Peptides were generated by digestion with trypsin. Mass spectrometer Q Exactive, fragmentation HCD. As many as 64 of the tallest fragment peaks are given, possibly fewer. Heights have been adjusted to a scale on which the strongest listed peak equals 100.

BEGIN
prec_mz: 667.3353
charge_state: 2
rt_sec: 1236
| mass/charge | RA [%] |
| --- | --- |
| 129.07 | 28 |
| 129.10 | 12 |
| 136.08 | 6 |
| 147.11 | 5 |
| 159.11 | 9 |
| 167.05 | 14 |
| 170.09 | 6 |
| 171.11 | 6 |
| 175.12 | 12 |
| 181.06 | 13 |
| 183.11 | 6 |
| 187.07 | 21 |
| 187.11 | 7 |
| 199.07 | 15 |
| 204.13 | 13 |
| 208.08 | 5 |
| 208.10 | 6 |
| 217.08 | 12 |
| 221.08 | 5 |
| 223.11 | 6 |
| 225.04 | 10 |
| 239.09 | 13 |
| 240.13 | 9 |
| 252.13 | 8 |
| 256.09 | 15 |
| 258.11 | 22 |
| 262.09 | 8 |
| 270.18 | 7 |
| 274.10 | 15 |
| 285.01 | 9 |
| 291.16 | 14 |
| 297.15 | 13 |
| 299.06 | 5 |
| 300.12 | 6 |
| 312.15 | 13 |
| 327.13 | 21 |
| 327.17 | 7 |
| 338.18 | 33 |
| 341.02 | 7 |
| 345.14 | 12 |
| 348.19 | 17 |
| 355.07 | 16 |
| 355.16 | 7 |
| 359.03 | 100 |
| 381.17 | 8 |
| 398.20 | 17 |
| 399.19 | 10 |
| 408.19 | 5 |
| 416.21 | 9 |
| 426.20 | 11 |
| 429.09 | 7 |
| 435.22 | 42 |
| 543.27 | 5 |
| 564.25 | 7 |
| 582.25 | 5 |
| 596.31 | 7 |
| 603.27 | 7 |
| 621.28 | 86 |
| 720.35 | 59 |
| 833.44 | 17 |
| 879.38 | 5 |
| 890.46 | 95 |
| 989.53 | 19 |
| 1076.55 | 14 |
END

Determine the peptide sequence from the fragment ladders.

A neutral mass of 1332.656 Da follows from the precursor at m/z 667.3353 with charge 2+.

Reading from the C-terminal end, the y series starts at water plus a proton (19.018):
y1 147.11: +128.09 = K
y2 204.13: +57.02 = G
y3 291.16: +87.03 = S
y4 348.19: +57.03 = G
y5 435.22: +87.03 = S
y(n) 621.28: +186.06 = maybe W, or A + D, or E + G; order not shown
y(n) 720.35: +99.07 = V
y(n) 833.44: +113.09 = L/I
y(n) 890.46: +57.02 = G
y(n) 989.53: +99.07 = V
y(n) 1076.55: +87.02 = S
The gap from the last y ion to the whole peptide (MH+) is 257.11, which corresponds to maybe A + W, or E + Q; order not shown

b-ion ladder, read starting at the N-terminus, from a single proton (1.007):
b(n) 129.07: +128.06 = maybe Q, or A + G; order not shown
b(n) 258.11: +129.04 = E
b(n) 345.14: +87.03 = S

Together the steps give <128.06>ESVGLV<186.06>SGSGK, with each open stretch written as its mass. L is written for L/I.

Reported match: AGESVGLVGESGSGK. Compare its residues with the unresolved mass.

128.06: AG, 128.059 by calculation
186.06: GE, 186.064 by calculation
Peptide mass: 1332.652 Da (calculated).

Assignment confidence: confident
Matched peaks: 129.07 is b2, 129.10 is y1-H2O, 147.11 is y1, 171.11 is GL internal, 187.07 is GE internal, 187.11 is y2-NH3, 199.07 is ES-H2O internal, 204.13 is y2, 217.08 is ES internal, 256.09 is GES-H2O internal, 258.11 is b3, 274.10 is GES internal, 291.16 is y3, 327.13 is b4-H2O, 345.14 is b4, 348.19 is y4, 426.20 is b5-H2O, 435.22 is y5, 596.31 is b7-H2O, 603.27 is y7-H2O, 621.28 is y7, 720.35 is y8, 833.44 is y9, 890.46 is y10, 989.53 is y11, 1076.55 is y12